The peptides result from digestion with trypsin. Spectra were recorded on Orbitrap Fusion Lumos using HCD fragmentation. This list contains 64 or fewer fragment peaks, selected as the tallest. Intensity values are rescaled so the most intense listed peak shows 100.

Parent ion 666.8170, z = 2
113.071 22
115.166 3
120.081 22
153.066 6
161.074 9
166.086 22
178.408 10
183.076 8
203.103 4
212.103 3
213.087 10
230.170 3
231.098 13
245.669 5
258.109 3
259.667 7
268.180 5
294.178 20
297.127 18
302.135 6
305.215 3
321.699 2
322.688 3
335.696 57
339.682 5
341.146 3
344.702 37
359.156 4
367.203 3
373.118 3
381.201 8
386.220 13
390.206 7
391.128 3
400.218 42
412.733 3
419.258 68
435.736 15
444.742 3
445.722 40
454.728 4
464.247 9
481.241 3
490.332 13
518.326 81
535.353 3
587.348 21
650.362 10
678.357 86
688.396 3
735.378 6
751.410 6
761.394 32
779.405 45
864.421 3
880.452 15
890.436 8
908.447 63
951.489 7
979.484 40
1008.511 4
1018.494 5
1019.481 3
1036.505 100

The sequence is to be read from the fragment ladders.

From precursor m/z 666.8170 and charge 2+, the neutral mass comes to 1331.619 Da.

From the N-terminus, the b series, with one proton (1.007) as its origin:
b1 419.258: +418.251 = N with the terminal +304.21
b2 518.326: +99.068 = V
b3 678.357: +160.031 = C(+57.02)
b4 779.405: +101.048 = T
b5 908.447: +129.042 = E
b6 979.484: +71.037 = A
b7 1036.505: +57.021 = G
Last b ion to whole peptide (MH+, less water): 278.11 = maybe F + M; order not shown

From these steps alone: (tmtpro)-NVC(cam)TEAG{278.11}.

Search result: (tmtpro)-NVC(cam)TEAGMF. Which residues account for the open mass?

MF accounts for the 278.11 gap (calc. 278.109).
Its calculated mass is 1331.617 Da, and the precursor gives 1331.619.

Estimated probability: 0.99
Interpreted peaks: 120.081 (imm(F)); 166.086 (y1); 203.103 (int TE-28); 213.087 (int TE-18); 231.098 (int TE); 258.109 (int EAG); 297.127 (y2); 302.135 (int TEA); 305.215 (tag ion); 359.156 (int TEAG); 373.118 (int C(cam)TE-18); 391.128 (int C(cam)TE); 419.258 (b1); 490.332 (a2); 518.326 (b2); 650.362 (a3); 678.357 (b3); 751.410 (a4); 761.394 (b4-18); 779.405 (b4); 880.452 (a5); 890.436 (b5-18); 908.447 (b5); 951.489 (a6); 979.484 (b6); 1008.511 (a7); 1018.494 (b7-18); 1019.481 (b7-17); 1036.505 (b7)